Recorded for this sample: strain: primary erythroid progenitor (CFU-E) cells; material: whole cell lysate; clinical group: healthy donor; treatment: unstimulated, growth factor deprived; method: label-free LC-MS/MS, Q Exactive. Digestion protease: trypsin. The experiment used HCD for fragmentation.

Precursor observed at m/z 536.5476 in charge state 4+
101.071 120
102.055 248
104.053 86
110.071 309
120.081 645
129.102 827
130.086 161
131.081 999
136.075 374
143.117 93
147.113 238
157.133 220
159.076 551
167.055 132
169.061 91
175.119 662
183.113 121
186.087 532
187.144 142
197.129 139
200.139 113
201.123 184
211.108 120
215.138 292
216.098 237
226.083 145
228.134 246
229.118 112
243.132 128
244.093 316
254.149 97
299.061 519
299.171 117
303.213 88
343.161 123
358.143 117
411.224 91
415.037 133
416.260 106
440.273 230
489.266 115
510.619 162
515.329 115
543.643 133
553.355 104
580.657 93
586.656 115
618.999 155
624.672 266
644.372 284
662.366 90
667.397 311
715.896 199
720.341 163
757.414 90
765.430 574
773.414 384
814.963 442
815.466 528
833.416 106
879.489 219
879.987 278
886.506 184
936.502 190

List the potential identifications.
1. SAINEVVTREYTINIHKR (0.99)

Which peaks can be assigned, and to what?
a(2) (131.081); y(1) (175.119); y(12)++ (765.430); b(2) (159.076); y(13)++ 13C (815.466); y(13)++ (814.963); imm. Y (136.075); y(5) (667.397); imm. H (110.071); y(14)++ 13C (879.987); y(15)+++ (624.672); imm. E (102.055); y(3) (440.273); y(14)++ (879.489); y(11)++ (715.896); y(15)++ (936.502); y(12)+++ (510.619); y(13)+++ (543.643); int. NEV (343.161); int. AIN (299.171); y(14)+++ (586.656); y(4) (553.355); b(3)-H2O (254.149); y(16)+++ (662.366); y(2) (303.213)

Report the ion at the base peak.
Identity of m/z 131.081: a(2) - the first 2 residues (SA), charge 1+, minus CO.

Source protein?
Large ribosomal subunit protein eL31 (RPL31, P62899), residues 15 to 32.